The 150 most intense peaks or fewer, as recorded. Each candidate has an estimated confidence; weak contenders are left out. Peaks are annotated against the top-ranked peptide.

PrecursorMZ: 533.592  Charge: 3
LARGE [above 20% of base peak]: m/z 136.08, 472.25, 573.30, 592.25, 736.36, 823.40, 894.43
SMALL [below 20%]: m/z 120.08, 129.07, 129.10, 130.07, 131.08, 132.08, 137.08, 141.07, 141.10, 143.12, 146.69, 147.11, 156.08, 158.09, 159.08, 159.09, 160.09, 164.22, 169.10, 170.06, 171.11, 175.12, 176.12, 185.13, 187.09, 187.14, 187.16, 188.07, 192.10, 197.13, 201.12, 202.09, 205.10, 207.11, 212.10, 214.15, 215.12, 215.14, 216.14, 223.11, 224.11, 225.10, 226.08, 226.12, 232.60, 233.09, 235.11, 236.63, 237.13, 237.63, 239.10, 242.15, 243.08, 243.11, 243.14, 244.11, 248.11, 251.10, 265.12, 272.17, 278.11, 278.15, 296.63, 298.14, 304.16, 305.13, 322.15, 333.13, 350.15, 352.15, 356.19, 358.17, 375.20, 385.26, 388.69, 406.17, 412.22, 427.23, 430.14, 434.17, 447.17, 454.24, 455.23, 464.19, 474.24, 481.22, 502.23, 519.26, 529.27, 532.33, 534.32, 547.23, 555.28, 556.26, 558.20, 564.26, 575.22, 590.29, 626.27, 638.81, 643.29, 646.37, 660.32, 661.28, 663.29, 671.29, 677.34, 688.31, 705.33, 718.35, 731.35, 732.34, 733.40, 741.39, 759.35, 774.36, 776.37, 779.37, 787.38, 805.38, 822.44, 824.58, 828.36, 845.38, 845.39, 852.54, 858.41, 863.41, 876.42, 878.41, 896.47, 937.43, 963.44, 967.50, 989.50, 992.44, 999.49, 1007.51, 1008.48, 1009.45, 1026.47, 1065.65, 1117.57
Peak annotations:
175.12 y(1)+ +R
304.16 y(2)+ +E
375.20 y(3)+ +A
472.25 y(4)+ +P
236.63 y(4)++
573.30 y(5)+ +T
736.36 y(6)+ +Y
823.40 y(7)+ +S
894.43 y(8)+ +A
1007.51 y(9)+ +I
350.15 b(2)+ +WY
464.19 b(3)+ +N
592.25 b(4)+ +Q
705.33 b(5)+ +I
776.37 b(6)+ +A
863.41 b(7)+ +S
1026.47 b(8)+ +Y
158.09 y(1)-NH3+
358.17 y(3)-NH3+
454.24 y(4)-H2O+
455.23 y(4)-NH3+
555.28 y(5)-H2O+
278.15 y(5)-H2O++
718.35 y(6)-H2O+
805.38 y(7)-H2O+
876.42 y(8)-H2O+
989.50 y(9)-H2O+
1117.57 y(10)-H2O+
447.17 b(3)-NH3+
575.22 b(4)-NH3+
688.31 b(5)-NH3+
759.35 b(6)-NH3+
845.39 b(7)-H2O+
322.15 a(2)+
564.26 a(4)+
677.34 a(5)+
131.08 AS-CO internal
141.07 AS-H2O internal
141.10 PA-CO internal
159.08 AS internal
169.10 PA internal
185.13 IA internal
214.15 QI-CO internal
223.11 SY-CO internal
233.09 SY-H2O internal
242.15 QI internal
243.11 NQ internal
251.10 SY internal
265.12 YT internal
278.11 YN internal
298.14 PAE internal
352.15 SYT internal
356.19 NQI internal
406.17 YNQ internal
427.23 NQIA internal
519.26 YNQI internal
136.08 Imm-Y
159.09 Imm-W
137.08 Imm-Y iso1
160.09 Imm-W iso1
224.11 SY-CO internal iso1
Sequences that fit:
* WYNQIASYTPAER - almost certain
Mods: none
Elemental formula: C73H103N19O22
Monoisotopic mass: 1597.7525 Da
Backbone bonds with an ion: 11 of 12
From protein: Elongation factor 1-beta' (LOC113507643, A0A7E5WZM8)
Location: 55-67
Neutral mass: 1597.754 Da
Residues the ladder does not order: W1-Y2

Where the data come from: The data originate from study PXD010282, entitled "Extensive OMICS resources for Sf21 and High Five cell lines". Species in the dataset: Spodoptera frugiperda and Trichoplusia ni. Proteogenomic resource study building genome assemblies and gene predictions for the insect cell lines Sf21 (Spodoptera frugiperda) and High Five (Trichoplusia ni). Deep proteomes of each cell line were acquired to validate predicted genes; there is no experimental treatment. Sample details: strain: High Five; material: cells; extract: tryptic peptides, high pH reversed-phase prefractionated; method: MaxQuant Andromeda peak list, HCD FTMS. The enzyme used for digestion was trypsin. Peaks come from MaxQuant's processed lists, in which most multiply charged fragments are given as 1+.